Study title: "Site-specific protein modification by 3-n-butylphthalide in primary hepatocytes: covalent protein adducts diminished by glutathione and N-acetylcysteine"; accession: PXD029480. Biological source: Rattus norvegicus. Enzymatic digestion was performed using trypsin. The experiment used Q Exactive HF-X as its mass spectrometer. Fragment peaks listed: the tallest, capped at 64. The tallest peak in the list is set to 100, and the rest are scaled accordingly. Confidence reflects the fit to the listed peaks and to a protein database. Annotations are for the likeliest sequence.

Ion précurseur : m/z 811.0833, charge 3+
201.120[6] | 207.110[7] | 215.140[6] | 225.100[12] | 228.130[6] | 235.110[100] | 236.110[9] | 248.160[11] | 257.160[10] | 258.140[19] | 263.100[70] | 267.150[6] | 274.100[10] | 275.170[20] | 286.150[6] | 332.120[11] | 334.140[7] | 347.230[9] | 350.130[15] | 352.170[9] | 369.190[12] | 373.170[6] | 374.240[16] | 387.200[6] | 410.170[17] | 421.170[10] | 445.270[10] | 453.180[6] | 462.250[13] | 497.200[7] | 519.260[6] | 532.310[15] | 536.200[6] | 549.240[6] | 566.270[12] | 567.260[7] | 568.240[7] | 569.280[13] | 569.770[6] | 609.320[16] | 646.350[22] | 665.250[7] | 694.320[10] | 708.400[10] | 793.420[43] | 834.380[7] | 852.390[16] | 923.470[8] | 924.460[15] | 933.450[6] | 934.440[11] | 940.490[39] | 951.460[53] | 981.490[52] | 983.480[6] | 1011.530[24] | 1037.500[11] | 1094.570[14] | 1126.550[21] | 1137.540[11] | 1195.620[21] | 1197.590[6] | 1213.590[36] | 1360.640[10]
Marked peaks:
248.160 → y2
347.230 → y3
462.250 → y4
609.320 → y5
708.400 → y6
924.460 → y8
981.490 → y9
1094.570 → y10
1195.620 → y11
225.100 → b2
453.180 → b4
566.270 → b5
694.320 → b6
852.390 → b8
951.460 → b9
1137.540 → b10
569.280 → b10(2+)
549.240 → b5-17
834.380 → b8-18
933.450 → b9-18
934.440 → b9-17
923.470 → a9
274.100 → int. GSE
369.190 → int. WVT-18
373.170 → int. GSEV
387.200 → int. WVT
Peptide call: SHNNLQTGVWVTLGSEVFDVTK
ID confidence: near certain
Mods: none; Elemental formula: C108H167N29O35; Mass error: +4.2 ppm; Intensity explained: 37%; Bonds covered: 16 of 21; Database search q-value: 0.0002; Source protein: Sulfite oxidase, mitochondrial (Suox, A6KSG5); Species: Rattus norvegicus; Neutral mass: 2430.228 Da; Stretches of unproven order: S1-H2, T7-G8, S15-E16, T21-K22